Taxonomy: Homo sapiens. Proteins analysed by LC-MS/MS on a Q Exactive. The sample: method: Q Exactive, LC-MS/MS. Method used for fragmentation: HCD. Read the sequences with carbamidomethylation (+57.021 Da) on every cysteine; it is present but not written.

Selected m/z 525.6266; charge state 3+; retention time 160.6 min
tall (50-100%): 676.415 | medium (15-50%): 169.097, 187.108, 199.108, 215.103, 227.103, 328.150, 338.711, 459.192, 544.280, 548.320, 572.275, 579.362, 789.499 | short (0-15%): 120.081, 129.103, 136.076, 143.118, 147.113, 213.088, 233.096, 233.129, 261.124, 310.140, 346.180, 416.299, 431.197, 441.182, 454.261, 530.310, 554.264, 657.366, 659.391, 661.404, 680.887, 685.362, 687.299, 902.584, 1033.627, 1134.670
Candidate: VDPETMLLPYLRK
Certainty: confident
Chemical formula: C72H119N17O20S | Precursor mass error: +2.6 ppm | Explained intensity: 80% | Cleavages seen: 9 of 12 | From protein: Aldehyde oxidase (AOX1, Q06278) | Protein positions: 21-33 | Organism: Homo sapiens | Precursor neutral mass: 1573.858 Da | Residues whose order the peaks leave open: V1-D2, P3-E4, L11-R12
Assigned peaks:
147.113,y1 +K
416.299,y3 +LR
579.362,y4 +Y
676.415,y5 +P
338.711,y5^2+
789.499,y6 +L
902.584,y7 +L
1033.627,y8 +M
1134.670,y9 +T
680.887,y11^2+ +PE
454.261,y11^3+
215.103,b2 +VD
129.103,y1-H2O
659.391,y5-NH3
187.108,a2
199.108,PE-CO internal
213.088,DP internal
227.103,PE internal
233.096,TM internal
233.129,PY-CO internal
261.124,PY internal
310.140,PET-H2O internal
328.150,PET internal
346.180,TML internal
459.192,PETM internal
530.310,PYLR internal
572.275,PETML internal
685.362,PETMLL internal
136.076,Imm-Y